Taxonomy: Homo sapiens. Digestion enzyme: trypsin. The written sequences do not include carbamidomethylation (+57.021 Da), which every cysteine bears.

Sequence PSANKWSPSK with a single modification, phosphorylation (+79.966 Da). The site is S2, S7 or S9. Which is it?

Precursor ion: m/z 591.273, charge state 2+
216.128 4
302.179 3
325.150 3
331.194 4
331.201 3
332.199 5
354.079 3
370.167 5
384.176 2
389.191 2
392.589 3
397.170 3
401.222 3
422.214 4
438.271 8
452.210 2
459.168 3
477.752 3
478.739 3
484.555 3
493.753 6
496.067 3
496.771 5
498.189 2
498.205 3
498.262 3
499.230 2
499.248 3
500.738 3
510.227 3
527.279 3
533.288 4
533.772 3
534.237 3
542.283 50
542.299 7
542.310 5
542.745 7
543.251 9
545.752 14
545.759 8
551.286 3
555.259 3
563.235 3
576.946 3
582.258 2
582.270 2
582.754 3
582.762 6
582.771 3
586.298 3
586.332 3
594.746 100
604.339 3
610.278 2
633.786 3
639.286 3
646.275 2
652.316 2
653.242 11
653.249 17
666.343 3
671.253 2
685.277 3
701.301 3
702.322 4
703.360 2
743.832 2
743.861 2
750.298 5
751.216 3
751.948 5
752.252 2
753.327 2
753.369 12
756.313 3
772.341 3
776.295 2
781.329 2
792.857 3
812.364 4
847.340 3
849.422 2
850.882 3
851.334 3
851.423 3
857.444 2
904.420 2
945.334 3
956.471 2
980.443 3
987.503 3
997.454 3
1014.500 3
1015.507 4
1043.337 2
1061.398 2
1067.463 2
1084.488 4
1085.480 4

Answer: S7 (PSANKWS(+79.97)PSK). The evidence from y3 at 331.201 and b7 at 851.334 fits S7 and not S9. For b4 at 370.167, y6 at 812.364 and y8 at 997.454, S7 gives a match and placement on S2 gives none.

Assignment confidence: probable
Explained peaks: y3 (331.201) | y4 (498.189) | y6 (812.364) | y8 (997.454) | y8^2+ (499.230) | y9 (1084.488) | y9^2+ (542.745) | b4 (370.167) | b5 (498.262) | b7 (851.334) | y5-98 (586.298) | y8-17 (980.443) | y9-17 (1067.463) | y9-98^2+ (493.753) | y9-17^2+ (534.237) | b6-18 (666.343) | b7-98 (753.369) | precursor-98^2+ (542.283) | precursor-18^2+ (582.270) | precursor-17^2+ (582.754) | y9^2+ isotope (543.251) | precursor-18^2+ isotope (582.771)